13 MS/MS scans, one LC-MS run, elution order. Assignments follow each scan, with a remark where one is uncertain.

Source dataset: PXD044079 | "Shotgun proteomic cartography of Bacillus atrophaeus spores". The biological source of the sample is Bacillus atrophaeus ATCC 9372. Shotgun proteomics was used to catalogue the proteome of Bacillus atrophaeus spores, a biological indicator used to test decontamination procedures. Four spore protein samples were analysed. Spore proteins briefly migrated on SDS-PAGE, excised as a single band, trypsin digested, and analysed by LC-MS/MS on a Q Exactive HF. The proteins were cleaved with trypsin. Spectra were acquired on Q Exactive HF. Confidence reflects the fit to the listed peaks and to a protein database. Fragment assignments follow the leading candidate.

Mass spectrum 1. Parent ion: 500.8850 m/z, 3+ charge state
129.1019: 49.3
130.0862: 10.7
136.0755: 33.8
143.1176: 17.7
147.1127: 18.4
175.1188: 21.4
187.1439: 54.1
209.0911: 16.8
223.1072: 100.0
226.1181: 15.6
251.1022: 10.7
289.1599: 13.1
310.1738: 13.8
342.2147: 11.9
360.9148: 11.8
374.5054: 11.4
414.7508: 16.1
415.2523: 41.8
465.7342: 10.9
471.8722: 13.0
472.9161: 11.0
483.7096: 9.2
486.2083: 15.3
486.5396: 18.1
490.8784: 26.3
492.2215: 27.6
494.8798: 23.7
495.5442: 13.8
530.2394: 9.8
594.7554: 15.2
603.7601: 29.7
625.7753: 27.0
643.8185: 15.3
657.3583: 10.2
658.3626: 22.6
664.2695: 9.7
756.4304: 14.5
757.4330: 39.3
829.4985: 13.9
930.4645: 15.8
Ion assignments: nothing assigned
Peptide call: none found

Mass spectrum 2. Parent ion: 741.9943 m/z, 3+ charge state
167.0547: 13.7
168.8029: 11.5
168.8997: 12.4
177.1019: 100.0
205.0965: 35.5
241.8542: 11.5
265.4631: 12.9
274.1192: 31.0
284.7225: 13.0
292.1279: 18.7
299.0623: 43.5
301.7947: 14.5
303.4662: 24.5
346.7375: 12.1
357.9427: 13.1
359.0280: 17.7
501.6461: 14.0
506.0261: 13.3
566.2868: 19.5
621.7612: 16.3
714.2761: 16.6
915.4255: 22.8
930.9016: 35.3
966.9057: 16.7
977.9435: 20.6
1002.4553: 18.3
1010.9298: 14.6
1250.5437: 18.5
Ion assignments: 177.10: a2, 205.10: b2, 274.12: b3-18, 292.13: b3, 566.29: y5, 915.43: y8, 930.90: y17(2+), 1002.46: y9, 1250.54: y11
Peptide call: GFSAGGDIHMM(+15.99)TSPHDSGQFK as its M+1 isotope
Confidence: 0.70
Lower-ranked matches: GFSAGGDIHM(+15.99)MTSPHDSGQFK as its M+1 isotope (confidence 0.15)
The site of the modification is ambiguous.
Organism: Bacillus atrophaeus

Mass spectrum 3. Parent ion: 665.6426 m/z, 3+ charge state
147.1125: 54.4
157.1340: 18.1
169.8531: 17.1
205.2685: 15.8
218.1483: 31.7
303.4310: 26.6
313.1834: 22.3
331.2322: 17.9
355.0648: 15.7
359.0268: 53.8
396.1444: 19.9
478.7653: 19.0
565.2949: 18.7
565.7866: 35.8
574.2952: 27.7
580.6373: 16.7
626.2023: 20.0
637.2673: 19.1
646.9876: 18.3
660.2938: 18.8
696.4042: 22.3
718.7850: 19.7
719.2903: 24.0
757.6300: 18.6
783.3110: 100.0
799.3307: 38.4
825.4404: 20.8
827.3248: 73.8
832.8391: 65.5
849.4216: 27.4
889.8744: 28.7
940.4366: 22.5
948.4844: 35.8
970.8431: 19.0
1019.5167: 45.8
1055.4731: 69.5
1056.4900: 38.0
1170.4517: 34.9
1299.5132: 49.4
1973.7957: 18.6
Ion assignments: 147.11: y1, 218.15: y2, 331.23: y3, 696.40: y6, 718.79: b11(2+), 719.29: b11(2+) isotope, 783.31: b12(2+), 799.33: a6, 825.44: y7, 827.32: b6, 832.84: b13(2+), 1170.45: b9, 1299.51: b10
Peptide call: YRDN(+0.98)NYLDDEHEVIAK
Confidence: 0.55
Lower-ranked matches: YRDNN(+0.98)YLDDEHEVIAK (confidence 0.40)
The site of the modification is ambiguous.
Organism: Bacillus atrophaeus

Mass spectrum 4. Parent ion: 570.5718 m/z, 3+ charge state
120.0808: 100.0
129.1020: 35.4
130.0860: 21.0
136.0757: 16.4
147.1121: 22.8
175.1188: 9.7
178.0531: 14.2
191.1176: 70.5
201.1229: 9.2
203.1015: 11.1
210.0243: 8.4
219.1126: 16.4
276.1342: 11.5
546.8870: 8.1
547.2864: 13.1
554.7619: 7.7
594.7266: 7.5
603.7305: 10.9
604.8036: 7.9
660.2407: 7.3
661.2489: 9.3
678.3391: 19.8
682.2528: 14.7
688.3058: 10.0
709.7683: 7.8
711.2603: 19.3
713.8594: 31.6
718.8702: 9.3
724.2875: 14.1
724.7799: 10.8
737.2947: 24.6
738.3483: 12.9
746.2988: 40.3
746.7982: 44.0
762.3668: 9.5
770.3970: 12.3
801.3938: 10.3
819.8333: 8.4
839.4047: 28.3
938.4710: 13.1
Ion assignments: 120.08: Imm-F, 129.10: y1-18, 130.09: y1-17, 147.11: y1, 191.12: a2, 201.12: y2-17, 219.11: b2, 276.13: b3, 546.89: y15(3+), 594.73: y11-18(2+), 603.73: y11(2+), 661.25: y12(2+), 737.29: y14-18(2+), 746.30: y14(2+), 746.80: y14(2+) isotope, 819.83: y15(2+)
Peptide call: AFGIDTSNMSTEEAAK plus a calcium ion in place of two protons (+37.947 Da), site not determined
Confidence: 0.40
Lower-ranked matches: something unlisted (confidence 0.60)

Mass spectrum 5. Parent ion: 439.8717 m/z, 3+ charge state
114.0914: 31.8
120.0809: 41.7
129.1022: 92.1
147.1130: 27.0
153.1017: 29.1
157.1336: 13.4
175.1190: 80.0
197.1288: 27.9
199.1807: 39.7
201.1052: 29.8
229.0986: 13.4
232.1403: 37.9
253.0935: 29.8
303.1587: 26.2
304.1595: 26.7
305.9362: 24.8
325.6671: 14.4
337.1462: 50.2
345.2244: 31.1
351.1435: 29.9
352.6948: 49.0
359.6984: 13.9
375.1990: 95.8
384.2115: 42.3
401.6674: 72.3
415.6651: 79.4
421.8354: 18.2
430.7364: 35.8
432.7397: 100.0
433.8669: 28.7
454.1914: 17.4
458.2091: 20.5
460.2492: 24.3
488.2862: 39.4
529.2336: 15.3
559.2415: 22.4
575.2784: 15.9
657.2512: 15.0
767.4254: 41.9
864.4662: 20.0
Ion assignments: 129.10: a2, 175.12: y1, 304.16: y2, 375.20: y3, 433.87: p-18(3+), 488.29: y4
Peptide call: GVLTYEEIAER with a calcium ion in place of two protons (+37.947 Da); the site is not settled
Confidence: 0.40
Lower-ranked matches: something unlisted (confidence 0.60)

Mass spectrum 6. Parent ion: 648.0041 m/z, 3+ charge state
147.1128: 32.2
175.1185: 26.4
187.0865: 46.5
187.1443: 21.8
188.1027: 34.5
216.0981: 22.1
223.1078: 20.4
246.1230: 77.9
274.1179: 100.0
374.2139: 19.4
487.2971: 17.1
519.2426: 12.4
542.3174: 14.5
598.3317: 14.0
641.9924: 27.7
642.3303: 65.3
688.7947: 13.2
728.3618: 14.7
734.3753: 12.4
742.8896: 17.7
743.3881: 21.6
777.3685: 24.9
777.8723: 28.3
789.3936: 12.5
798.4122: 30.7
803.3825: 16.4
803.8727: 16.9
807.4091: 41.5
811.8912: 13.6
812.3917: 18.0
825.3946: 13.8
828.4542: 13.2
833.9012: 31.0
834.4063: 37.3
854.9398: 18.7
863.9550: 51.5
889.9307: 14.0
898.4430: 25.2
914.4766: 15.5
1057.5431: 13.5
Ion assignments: 147.11: y1, 188.10: a2, 216.10: b2, 641.99: p-18(3+), 642.33: p-17(3+), 734.38: y13-17(2+), 742.89: y13(2+), 743.39: y13(2+) isotope, 798.41: y14-18(2+), 807.41: y14(2+), 811.89: b14-17(2+), 812.39: b14-17(2+) isotope, 854.94: y15-18(2+), 863.96: y15(2+), 889.93: b16-17(2+), 898.44: b16(2+), 914.48: y16(2+), 1057.54: y9
Peptide call: NTLEAIKDNDKIVFGVK + a calcium ion in place of two protons (+37.947 Da) (site open)
Confidence: 0.40
Lower-ranked matches: something unlisted (confidence 0.60)

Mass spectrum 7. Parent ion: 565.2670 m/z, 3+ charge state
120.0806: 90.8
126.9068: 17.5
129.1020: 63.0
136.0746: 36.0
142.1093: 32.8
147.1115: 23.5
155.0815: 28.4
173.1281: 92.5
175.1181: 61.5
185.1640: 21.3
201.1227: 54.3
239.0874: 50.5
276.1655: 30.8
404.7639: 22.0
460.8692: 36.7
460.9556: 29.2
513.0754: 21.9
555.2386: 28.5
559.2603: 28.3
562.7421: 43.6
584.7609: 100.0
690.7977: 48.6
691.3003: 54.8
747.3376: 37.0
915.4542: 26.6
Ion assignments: 173.13: a2, 175.12: y1, 201.12: b2, 276.17: y2, 460.87: y11(3+), 559.26: p-18(3+), 584.76: y9(2+), 690.80: y11(2+), 691.30: y11(2+) isotope, 747.34: y12(2+)
Peptide call: SLIPDPQC(+57.02)LQVETR and a calcium ion in place of two protons (+37.947 Da), position not fixed by the fragments
Confidence: 0.40
Lower-ranked matches: something unlisted (confidence 0.60)

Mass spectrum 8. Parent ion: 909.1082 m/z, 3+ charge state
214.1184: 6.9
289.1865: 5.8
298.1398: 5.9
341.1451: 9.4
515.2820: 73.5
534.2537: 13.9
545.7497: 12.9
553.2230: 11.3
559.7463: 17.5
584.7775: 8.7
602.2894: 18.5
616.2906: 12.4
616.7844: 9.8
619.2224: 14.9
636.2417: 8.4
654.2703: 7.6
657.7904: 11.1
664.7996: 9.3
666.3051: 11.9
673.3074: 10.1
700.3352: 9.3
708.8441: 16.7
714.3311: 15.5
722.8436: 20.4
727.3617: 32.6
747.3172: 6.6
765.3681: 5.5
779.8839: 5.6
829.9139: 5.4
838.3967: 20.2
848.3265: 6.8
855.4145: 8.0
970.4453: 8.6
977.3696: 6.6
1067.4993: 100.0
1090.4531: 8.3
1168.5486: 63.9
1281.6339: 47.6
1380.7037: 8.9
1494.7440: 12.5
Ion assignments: 214.12: int(NV), 289.19: y3, 298.14: int(PEA), 341.15: int(PDQ), 515.28: y5, 534.25: y10(2+), 553.22: int(PDQPD), 559.75: b8(2+), 584.78: y11(2+), 616.29: b9(2+), 619.22: b4-18, 664.80: b10-17(2+), 673.31: b10(2+), 714.33: b11-17(2+), 722.84: b11(2+), 727.36: y7, 747.32: b5-18, 829.91: b13(2+), 838.40: y8-17, 855.41: y8, 970.45: y9, 1067.50: y10, 1168.55: y11, 1281.63: y12, 1380.70: y13, 1494.74: y14
Peptide call: M(+15.99)YYYKE(-18.01)ELINVITPDQPDPEAAK
Confidence: 0.30
Lower-ranked matches: M(+15.99)YYYKEE(-18.01)LINVITPDQPDPEAAK (confidence 0.30); something unlisted (confidence 0.40)
The site of the modification is ambiguous.

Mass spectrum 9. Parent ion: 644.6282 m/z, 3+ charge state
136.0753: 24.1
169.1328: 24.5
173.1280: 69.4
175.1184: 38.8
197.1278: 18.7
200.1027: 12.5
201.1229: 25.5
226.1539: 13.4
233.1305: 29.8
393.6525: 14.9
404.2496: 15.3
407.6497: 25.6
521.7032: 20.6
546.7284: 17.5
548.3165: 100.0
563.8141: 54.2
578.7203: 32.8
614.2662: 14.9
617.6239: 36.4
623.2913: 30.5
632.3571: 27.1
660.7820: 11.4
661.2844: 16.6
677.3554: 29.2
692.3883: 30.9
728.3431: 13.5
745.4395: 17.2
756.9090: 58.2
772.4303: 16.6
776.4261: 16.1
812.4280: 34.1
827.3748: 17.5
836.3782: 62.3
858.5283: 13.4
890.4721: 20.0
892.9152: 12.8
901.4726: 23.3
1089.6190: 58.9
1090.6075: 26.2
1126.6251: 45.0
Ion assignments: 136.08: Imm-Y, 175.12: y1, 197.13: b2-64, 233.13: a2, 548.32: y4, 623.29: p-64(3+), 677.36: y5, 728.34: y12(2+), 776.43: y6, 827.37: y14-18(2+), 836.38: y14(2+), 890.47: y7, 892.92: y15(2+)
Peptide call: M(+15.99)LSEIGEVENVEPYIR and a calcium ion in place of two protons (+37.947 Da), position not fixed by the fragments
Confidence: 0.90
Organism: Bacillus atrophaeus

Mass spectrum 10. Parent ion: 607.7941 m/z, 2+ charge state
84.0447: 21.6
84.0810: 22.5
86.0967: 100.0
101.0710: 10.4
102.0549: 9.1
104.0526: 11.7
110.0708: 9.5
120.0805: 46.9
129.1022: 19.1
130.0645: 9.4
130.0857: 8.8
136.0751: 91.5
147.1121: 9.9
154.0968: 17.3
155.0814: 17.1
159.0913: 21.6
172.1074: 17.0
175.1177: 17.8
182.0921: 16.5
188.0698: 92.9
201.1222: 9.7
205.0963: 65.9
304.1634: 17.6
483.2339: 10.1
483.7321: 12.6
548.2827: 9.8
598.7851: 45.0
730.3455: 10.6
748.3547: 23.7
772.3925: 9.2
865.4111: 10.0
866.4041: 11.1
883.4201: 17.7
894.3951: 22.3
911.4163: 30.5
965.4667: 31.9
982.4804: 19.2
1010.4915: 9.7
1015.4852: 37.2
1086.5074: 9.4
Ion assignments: 84.04: Imm-Q-17, 86.10: Imm-L/I, 101.07: a1, 136.08: Imm-Y, 159.09: Imm-W, 172.11: a2, 182.09: b2-18, 205.10: y1, 304.16: y2, 598.79: p-18(2+), 730.35: b8-18, 748.35: b8, 883.42: y7-18, 894.40: b9-17, 911.42: b9, 1010.49: b10, 1015.49: y9, 1086.51: y10
Peptide call: QAGGEVLAYVW plus a sodium ion in place of a proton (+21.982 Da), site not determined
Confidence: 0.90
Organism: Bacillus atrophaeus

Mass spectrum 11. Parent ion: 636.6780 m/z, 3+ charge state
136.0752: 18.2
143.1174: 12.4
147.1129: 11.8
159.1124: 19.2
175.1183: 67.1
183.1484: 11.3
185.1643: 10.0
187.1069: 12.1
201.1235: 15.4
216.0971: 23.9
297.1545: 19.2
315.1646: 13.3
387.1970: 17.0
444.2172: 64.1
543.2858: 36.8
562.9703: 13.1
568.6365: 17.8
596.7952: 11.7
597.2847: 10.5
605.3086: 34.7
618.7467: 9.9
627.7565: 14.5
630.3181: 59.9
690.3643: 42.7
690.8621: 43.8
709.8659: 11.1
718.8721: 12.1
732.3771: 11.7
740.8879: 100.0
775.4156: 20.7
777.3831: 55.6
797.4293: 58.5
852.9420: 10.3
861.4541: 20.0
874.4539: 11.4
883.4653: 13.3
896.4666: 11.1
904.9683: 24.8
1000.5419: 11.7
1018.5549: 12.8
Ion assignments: nothing assigned
Peptide call: no reliable match

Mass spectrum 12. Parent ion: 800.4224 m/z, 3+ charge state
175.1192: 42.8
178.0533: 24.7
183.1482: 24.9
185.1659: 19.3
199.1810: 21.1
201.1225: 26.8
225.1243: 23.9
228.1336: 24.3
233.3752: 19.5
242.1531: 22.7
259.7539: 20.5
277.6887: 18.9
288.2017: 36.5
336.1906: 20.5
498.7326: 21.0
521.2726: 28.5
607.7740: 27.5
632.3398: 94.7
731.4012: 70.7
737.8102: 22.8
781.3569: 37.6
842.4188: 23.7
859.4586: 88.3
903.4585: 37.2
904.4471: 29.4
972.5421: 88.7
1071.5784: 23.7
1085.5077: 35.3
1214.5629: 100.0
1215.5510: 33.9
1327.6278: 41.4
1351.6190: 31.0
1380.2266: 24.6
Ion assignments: 175.12: y1, 201.12: b2, 228.13: int(QV), 288.20: y2, 498.73: b9-18(2+), 607.77: b11(2+), 632.34: y5, 731.40: y6, 859.46: y7, 972.54: y8, 1085.51: b10, 1327.63: b12
Peptide call: LSVHPDMSFAELVLQVSQEIR as its M+1 isotope
Confidence: 0.99
Molecular formula: C106H172N28O33S
Calculated monoisotopic mass: 2397.2362 Da
Cleavages seen: 10 of 20
Organism: Bacillus atrophaeus
Residues whose order the peaks leave open: L1-S2, V3-A10, S17-E19

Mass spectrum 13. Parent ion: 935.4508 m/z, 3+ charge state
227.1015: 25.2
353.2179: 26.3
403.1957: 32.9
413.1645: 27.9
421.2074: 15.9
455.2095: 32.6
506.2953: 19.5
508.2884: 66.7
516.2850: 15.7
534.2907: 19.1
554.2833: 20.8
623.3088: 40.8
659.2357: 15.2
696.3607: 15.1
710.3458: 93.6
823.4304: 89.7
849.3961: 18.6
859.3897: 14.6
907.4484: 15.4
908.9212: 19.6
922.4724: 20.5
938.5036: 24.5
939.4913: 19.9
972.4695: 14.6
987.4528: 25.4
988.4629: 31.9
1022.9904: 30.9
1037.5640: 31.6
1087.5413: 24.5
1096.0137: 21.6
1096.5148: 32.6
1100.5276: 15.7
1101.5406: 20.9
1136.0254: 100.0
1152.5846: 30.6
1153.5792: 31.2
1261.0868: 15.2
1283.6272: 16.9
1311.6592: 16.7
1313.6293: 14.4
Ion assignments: 227.10: int(PE), 403.20: b4-18, 421.21: b4, 455.21: int(PELD), 506.30: a5, 508.29: y4, 516.29: b5-18, 534.29: b5, 554.28: int(PELDV), 623.31: y5, 710.35: y6, 823.43: y7, 859.39: y15(2+), 908.92: y16(2+), 1037.56: y9, 1136.03: y20(2+), 1152.58: y10, 1153.58: y10 isotope, 1283.63: y11
Peptide call: IGYSLPELDVPEADMDTLLSDGYIR with a sodium ion in place of a proton (+21.982 Da) (unlocalised)
Confidence: 0.90
Organism: Bacillus atrophaeus